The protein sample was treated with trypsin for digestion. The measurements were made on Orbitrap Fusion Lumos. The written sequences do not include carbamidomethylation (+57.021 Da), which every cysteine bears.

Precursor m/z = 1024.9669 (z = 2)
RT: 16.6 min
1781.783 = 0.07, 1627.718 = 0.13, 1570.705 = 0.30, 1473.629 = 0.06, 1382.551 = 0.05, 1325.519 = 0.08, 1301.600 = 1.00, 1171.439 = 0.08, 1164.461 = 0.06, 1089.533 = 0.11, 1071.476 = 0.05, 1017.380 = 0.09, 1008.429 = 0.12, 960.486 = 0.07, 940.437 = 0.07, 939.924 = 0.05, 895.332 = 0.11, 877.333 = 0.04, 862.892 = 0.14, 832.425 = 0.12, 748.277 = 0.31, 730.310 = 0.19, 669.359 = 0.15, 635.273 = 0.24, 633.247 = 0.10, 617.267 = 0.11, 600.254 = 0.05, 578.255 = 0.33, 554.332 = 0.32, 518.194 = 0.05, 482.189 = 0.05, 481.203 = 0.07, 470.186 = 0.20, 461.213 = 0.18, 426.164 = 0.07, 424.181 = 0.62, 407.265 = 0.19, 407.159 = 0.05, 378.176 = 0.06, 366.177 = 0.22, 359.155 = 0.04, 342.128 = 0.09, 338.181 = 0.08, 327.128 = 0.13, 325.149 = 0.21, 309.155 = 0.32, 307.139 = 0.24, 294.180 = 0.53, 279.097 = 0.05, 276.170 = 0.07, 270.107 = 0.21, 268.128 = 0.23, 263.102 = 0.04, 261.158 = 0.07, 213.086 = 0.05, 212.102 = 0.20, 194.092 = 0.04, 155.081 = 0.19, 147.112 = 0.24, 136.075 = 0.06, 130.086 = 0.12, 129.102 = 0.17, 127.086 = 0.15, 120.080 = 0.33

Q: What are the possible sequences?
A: [Acetyl]-AGPGPGPGDPDEQYDFLFK
Est. probability: 0.99

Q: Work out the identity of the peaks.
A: 120.080 immonium F, 127.086 int(GP-CO), 129.102 y1-H2O+, 130.086 y1-NH3+, 136.075 immonium Y, 147.112 y1+, 155.081 int(GP), 212.102 int(GPG), 213.086 int(DP), 261.158 int(FL), 263.102 int(DF), 268.128 b3+, 270.107 int(PGD), 276.170 y2-H2O+, 279.097 int(YD), 294.180 y2+, 307.139 b4-H2O+, 309.155 int(GPGP), 325.149 b4+, 327.128 int(GPGD), 342.128 int(PDE), 407.265 y3+, 424.181 int(PGPGD), 426.164 int(YDF), 461.213 b6-H2O+, 470.186 int(PDEQ), 482.189 int(PGDPD), 554.332 y4+, 633.247 int(PDEQY), 669.359 y5+, 730.310 b9-H2O+, 748.277 int(PDEQYD), 832.425 y6+, 862.892 y15++, 939.924 y17++, 960.486 y7+, 1089.533 y8+, 1301.600 y10+, 1570.705 y13+, 1627.718 y14+, 1781.783 y16+

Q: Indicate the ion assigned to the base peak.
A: m/z 1301.600 = y10+; the last 10 residues (PDEQYDFLFK), charge 1+.

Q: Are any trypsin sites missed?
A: Missed sites: 0.

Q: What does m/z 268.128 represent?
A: You are looking at b3+ at m/z 268.128, which corresponds to the first 3 residues (AGP), charge 1+.